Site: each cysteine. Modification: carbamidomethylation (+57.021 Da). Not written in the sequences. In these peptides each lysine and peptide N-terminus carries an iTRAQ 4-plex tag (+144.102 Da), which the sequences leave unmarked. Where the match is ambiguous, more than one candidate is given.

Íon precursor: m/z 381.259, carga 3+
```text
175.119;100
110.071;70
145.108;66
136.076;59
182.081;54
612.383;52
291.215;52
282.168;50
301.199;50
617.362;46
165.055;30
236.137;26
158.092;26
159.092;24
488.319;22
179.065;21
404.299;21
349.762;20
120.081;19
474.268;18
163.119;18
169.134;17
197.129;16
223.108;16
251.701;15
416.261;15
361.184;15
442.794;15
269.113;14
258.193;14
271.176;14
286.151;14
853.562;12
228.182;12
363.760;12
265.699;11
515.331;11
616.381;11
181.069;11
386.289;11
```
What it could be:
1) LKPVLQR, 0.99
Chemical formula: C47[13C]6H96N14[15N]2O11 | Theoretical neutral mass: 1140.7586 Da | Matched intensity: 31% | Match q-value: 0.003 | Measured neutral mass: 1140.755 Da | Stretches of unproven order: L5-Q6
Peak identities: tag ion at 145.108, y1-NH3 at 158.092, y1 at 175.119, b1 at 258.193, b2^2 at 265.699, y2-NH3 at 286.151, b4^2 at 363.760, y3 at 416.261, y6^2 at 442.794, y4 at 515.331, y5 at 612.383

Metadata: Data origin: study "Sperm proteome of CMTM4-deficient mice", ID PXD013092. Organism: Mus musculus. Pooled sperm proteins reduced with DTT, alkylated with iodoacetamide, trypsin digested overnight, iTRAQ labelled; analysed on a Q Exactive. Experimental condition: material: sperm; itraq mix: Cmtm4 knockout and wild type. The peptides result from digestion with trypsin. The spectra were recorded on Q Exactive.